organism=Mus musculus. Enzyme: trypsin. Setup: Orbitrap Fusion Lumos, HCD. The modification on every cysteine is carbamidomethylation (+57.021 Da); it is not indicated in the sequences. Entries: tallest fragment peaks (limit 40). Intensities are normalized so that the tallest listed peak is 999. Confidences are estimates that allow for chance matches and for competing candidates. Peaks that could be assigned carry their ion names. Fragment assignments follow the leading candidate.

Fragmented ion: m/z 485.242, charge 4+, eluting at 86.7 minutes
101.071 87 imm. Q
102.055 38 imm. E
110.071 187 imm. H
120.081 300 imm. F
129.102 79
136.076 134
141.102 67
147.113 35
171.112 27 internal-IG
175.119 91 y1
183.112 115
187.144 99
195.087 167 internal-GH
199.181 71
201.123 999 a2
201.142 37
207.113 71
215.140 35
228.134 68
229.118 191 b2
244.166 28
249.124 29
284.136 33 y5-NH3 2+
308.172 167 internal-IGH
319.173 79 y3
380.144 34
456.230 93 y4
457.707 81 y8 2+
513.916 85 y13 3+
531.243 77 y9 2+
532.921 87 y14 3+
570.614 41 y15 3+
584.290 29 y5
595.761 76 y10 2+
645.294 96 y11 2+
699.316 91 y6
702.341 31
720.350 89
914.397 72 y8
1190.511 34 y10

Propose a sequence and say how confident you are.
1. DLIGHIVEFSQDQHGSR, probability 99%

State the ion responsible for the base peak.
The ion observed at m/z 201.123 is a2. It represents the first 2 residues (DL), charge 1+, minus CO.

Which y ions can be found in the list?
y1, y3, y4, y5, y6, y8, y9, y10, y11, y13, y14 and y15.